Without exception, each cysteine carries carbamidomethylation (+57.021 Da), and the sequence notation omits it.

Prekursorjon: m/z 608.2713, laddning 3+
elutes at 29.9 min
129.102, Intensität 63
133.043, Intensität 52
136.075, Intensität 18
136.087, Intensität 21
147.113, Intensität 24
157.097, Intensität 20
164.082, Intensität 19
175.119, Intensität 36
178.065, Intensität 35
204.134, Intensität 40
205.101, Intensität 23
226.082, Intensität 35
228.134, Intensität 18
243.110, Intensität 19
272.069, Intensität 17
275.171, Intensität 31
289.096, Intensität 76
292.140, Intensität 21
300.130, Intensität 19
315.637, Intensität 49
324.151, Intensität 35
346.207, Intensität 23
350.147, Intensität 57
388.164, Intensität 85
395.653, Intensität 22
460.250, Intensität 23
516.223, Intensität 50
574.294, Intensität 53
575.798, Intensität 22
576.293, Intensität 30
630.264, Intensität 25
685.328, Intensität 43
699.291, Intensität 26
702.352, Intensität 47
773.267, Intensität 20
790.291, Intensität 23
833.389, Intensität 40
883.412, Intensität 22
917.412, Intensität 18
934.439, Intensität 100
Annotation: 147.113 is y1; 204.134 is y2; 275.171 is y3; 346.207 is y4; 460.250 is y5; 574.294 is y6; 702.352 is y7; 833.389 is y8; 934.439 is y9; 289.096 is b2; 388.164 is b3; 516.223 is b4; 630.264 is b5; 790.291 is b6; 129.102 is y1-H2O; 685.328 is y7-NH3; 917.412 is y9-NH3; 272.069 is b2-NH3; 773.267 is b6-NH3; 133.043 is a1; 228.134 is int(QV); 243.110 is int(QN); 300.130 is int(NNA)
Putative peptide: CQVQNCVTMQNNAAGK
Confidence: very high
Chemical formula: C70H119N25O26S3; Precursor error: +0.0 ppm; Share of listed intensity explained: 65%; Protein match: Sushi domain-containing protein (DPMN_100300, A0A9D4LH93); Taxon: Dreissena polymorpha; Observed mass: 1821.792 Da; Stretches of unproven order: C1-Q2

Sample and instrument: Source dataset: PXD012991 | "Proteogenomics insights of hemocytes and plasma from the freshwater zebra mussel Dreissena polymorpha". This sample is of Dreissena polymorpha origin. Peptides were produced with trypsin as the protease. Spectra were acquired on Q Exactive.